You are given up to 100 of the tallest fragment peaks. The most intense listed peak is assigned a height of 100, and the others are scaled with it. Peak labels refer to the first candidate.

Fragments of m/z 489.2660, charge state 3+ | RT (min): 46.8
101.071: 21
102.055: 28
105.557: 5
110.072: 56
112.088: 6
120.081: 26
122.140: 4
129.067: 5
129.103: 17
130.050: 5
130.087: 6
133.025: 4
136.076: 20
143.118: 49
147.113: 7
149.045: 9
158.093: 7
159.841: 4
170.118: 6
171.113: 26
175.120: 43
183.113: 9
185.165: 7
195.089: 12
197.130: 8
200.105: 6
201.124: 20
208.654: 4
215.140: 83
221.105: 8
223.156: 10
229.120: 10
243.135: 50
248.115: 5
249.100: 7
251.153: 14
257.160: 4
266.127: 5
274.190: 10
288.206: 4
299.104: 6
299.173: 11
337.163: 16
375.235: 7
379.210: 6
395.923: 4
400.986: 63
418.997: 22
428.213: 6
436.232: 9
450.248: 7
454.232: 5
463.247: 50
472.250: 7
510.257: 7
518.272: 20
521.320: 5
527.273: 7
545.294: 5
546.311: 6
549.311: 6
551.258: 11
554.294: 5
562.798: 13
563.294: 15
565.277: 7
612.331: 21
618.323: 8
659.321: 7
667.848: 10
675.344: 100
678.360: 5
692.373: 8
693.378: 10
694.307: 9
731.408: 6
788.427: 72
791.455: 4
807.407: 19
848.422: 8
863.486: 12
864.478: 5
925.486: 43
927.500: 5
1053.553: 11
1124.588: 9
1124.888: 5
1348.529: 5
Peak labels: y_1+ (175.120) | y_3+ (450.248) | y_4+ (565.277) | y_9+ (1124.588) | y_9++ (562.798) | y_10++ (612.331) | b_2+ (243.135) | y_1-NH3+ (158.093) | b_5-NH3+ (510.257) | a_1+ (102.055) | a_2+ (215.140) | imm(Q) (101.071) | imm(R-NH3) (112.088) | imm(F) (120.081)
Best candidate: EIVGQVFKDFQR, 99%
Mods: none; Elemental formula: C67H104N18O19; Monoisotopic mass: 1464.7725 Da; Matched intensity: 24%; Backbone bonds with an ion: 5 of 11; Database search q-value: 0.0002; Protein match: Protein arginine N-methyltransferase HSL7 (HSL7, P38274); Location: 53-64; Observed mass: 1464.776 Da

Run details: In terms of species, the sample is from Saccharomyces cerevisiae. Digestion of the proteins employed trypsin. Fragmentation: HCD.